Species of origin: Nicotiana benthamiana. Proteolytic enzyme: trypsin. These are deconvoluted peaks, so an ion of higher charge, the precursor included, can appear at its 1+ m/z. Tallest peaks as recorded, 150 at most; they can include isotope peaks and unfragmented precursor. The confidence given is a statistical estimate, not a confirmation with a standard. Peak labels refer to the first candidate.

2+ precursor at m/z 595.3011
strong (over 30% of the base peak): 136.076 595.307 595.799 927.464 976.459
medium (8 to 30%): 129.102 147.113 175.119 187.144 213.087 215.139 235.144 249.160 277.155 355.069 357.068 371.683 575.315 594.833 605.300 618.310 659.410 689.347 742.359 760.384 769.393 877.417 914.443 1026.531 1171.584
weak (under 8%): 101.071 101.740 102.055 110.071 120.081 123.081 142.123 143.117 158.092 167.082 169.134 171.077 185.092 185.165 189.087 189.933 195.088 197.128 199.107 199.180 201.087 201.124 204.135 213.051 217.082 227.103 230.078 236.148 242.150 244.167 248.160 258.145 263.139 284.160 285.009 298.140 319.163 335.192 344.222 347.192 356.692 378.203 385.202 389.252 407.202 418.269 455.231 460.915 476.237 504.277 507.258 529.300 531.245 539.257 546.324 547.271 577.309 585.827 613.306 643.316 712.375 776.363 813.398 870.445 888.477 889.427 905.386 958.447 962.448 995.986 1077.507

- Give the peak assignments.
  175.119 y1+ +R, 389.252 y3+ +LT, 504.277 y4+ +D, 575.315 y5+ +A, 712.375 y6+ +H, 356.692 y6++, 769.393 y7+ +G, 385.202 y7++, 870.445 y8+ +T, 927.464 y9+ +G, 1026.531 y10+ +V, 263.139 b2+ +YV, 914.443 b9+, 158.092 y1-NH3+, 455.231 y9-H2O++, 235.144 a2+, 258.145 int(VGT), 110.071 Imm-H, 136.076 Imm-Y, 236.148 a2+ 13C

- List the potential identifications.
  YVGTGHADLTR (prob. 0.99)

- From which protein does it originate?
  Splicing factor subunit (LOC104212114, A0A1U7UZM1, Nicotiana sylvestris), residues 20 to 30; the same sequence is also encoded elsewhere (other genes: 1).

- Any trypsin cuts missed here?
  No missed cleavages.

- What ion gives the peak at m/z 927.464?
  That peak, m/z 927.464, is y9+: the last 9 residues (GTGHADLTR), charge 1+.

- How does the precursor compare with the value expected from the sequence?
  Since the calculated m/z is 595.3016, the error works out to -0.9 ppm.